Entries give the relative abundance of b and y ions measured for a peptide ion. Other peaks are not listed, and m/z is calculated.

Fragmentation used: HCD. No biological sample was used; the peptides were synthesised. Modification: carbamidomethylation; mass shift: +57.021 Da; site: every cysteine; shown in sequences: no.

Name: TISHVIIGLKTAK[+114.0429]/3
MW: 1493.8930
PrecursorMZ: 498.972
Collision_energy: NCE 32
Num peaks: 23
215.1390 470 b2
261.1557 190 y1
269.6528 60 b5(2+)
302.1711 40 b3
326.1949 110 b6(2+)
332.1928 60 y2
337.7134 80 y5(2+)
433.2405 110 y3
439.2299 320 b4
538.2984 889 b5
561.3355 110 y4
582.3610 80 b11(2+)
617.8795 110 b12(2+)
640.8879 100 y11(2+)
651.3824 719 b6
674.4196 999 y5
731.4410 280 y6
764.4665 80 b7
821.4880 160 b8
844.5251 200 y7
934.5720 90 b9
957.6091 90 y8
1056.6776 60 y9

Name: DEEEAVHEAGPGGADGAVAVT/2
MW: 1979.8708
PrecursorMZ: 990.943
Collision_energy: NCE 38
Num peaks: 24
110.0706 480 H immonium
120.0655 100 y1
219.1339 300 y2
245.0768 999 b2
290.1711 40 y3
374.1194 519 b3
503.1620 380 b4
574.1991 639 b5
582.7438 40 b11(2+)
611.2546 190 b12(2+)
639.7653 310 b13(2+)
673.2675 350 b6
675.2839 80 b14(2+)
732.7973 130 b15(2+)
761.3080 260 b16(2+)
796.8266 50 b17(2+)
810.3264 599 b7
939.3690 729 b8
1010.4061 809 b9
1067.4276 869 b10
1164.4803 50 b11
1221.5018 150 b12
1278.5233 200 b13
1349.5604 80 b14

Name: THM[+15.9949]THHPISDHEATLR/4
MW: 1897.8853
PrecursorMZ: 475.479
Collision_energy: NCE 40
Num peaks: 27
175.1190 451 y1
239.1139 709 b2
288.2030 129 y2
363.6983 354 y6(2+)
380.1999 64 y10(3+)
381.1610 64 b6(2+)
386.1493 193 b3
389.2507 354 y3
421.2118 64 y7(2+)
425.8862 64 y11(3+)
460.2878 999 y4
464.7278 387 y8(2+)
471.5725 32 y12(3+)
487.1969 129 b4
505.2551 32 y13(3+)
521.2698 226 y9(2+)
569.7962 387 y10(2+)
587.2589 97 b10(2+)
589.3304 741 y5
624.2559 129 b5
638.3256 32 y11(2+)
726.3893 322 y6
761.3148 32 b6
841.4163 97 y7
928.4483 451 y8
1041.5323 97 y9
1138.5851 64 y10

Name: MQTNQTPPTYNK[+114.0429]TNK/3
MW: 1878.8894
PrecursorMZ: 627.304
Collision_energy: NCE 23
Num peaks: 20
260.1064 150 b2
261.1557 50 y2
361.1540 30 b3
441.2274 20 y6(2+)
475.1969 40 b4
540.2776 40 y8(2+)
588.8040 999 y9(2+)
603.2555 90 b5
604.3413 20 y4
639.3279 60 y10(2+)
704.3032 220 b6
718.3842 70 y5
760.3786 30 y12(2+)
810.3777 30 b13(2+)
810.9025 250 y13(2+)
874.9318 20 y14(2+)
881.4476 60 y6
982.4952 50 y7
1079.5480 170 y8
1176.6007 170 y9

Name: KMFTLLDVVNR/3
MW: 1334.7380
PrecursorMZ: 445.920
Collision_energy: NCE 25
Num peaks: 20
175.1190 40 y1
194.6188 30 y3(2+)
244.1530 100 y4(2+)
260.1427 20 b2
289.1619 250 y2
301.6665 40 y5(2+)
358.2085 70 y6(2+)
367.7171 20 b6(2+)
388.2303 859 y3
407.2112 40 b3
425.2306 30 b7(2+)
487.2987 370 y4
508.2588 150 b4
602.3256 999 y5
604.3288 80 y10(2+)
621.3429 799 b5
715.4097 120 y6
734.4269 90 b6
849.4539 290 b7
948.5223 40 b8